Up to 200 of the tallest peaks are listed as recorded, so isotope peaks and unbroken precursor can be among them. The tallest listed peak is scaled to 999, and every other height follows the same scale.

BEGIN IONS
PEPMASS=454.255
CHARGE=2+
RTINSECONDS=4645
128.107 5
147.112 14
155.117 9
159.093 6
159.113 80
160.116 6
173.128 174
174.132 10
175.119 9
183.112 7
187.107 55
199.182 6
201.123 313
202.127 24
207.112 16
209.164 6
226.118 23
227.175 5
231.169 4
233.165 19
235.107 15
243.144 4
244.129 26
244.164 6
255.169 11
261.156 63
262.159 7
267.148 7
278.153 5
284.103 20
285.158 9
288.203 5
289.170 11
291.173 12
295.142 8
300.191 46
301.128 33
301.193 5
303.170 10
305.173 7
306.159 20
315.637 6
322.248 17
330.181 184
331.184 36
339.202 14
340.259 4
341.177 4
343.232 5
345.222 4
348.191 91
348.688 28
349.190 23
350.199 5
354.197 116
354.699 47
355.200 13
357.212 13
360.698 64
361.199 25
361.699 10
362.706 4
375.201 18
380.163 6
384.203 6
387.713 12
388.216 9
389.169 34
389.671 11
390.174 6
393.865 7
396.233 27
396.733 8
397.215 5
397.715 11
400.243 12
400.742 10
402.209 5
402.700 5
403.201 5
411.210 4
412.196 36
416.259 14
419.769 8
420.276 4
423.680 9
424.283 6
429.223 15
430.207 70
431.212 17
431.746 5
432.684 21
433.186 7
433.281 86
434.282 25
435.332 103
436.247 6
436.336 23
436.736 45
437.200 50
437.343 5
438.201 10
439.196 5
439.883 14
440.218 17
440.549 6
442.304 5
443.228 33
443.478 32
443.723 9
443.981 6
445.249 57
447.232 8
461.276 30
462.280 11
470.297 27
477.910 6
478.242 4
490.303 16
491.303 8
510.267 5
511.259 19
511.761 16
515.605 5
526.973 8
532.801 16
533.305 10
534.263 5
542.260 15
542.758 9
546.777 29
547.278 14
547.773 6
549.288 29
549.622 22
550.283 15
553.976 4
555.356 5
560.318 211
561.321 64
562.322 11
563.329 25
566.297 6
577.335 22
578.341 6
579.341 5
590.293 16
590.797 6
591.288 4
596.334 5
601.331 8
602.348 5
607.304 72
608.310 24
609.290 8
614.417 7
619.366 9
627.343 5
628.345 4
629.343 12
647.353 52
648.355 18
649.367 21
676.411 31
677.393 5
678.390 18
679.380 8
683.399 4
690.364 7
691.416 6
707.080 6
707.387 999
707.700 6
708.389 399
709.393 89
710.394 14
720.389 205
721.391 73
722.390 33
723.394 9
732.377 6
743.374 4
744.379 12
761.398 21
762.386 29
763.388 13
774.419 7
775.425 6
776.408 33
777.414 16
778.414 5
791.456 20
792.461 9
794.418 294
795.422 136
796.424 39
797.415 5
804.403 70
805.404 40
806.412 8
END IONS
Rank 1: ISFLWNK [0.99]
Mods: none; Formula: C45H66N10O10; Theoretical neutral mass: 906.4963 Da; Explained intensity: 61%; Cleavages seen: 6 of 6; Precursor neutral mass: 906.495 Da
Fragment annotation:
ion	m/z
y1	147.112
y2	261.156
y3	447.232
y4	560.318
y5	707.387
y5(2+)	354.197
y6	794.418
y6(2+)	397.715
b2	201.123
b3	348.191
b4	461.276
b5	647.353
b6	761.398
y2-18	243.144
y2-17	244.129
y3-18	429.223
y3-17	430.207
y5-17	690.364
y6-18	776.408
b2-18	183.112
b3-18	330.181
b5-18	629.343
a2	173.128
a4	433.281
precursor-18(2+)	445.249
internal SF-28	207.112
internal SF	235.107
internal WN	301.128
W immonium	159.093
a2 iso1	174.132
b2 iso1	202.127
y2 iso1	262.159
b3-18 iso1	331.184
y5(2+) iso1	354.699
y5(2+) iso2	355.200
y3-17 iso1	431.212
a4 iso1	434.282
b4 iso1	462.280
y4 iso1	561.321
y4 iso2	562.322
b5 iso1	648.355
y5 iso1	708.389
y5 iso2	709.393
y5 iso3	710.394
y6-18 iso1	777.414
y6-18 iso2	778.414
y6 iso1	795.422
y6 iso2	796.424

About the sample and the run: The study develops a proteomic stable isotope probing method that identifies and quantifies 15N incorporation into thousands of proteins from microbial community samples. It was validated with acid mine drainage biofilm standards of known 15N enrichment and then used to follow 15N flow from established into regrowing biofilms over time. These runs are repeat injections of one dynamic SIP sample at the first time point. Proteins were cut into peptides with trypsin. Spectra from LTQ Orbitrap Velos, fragmentation method CID.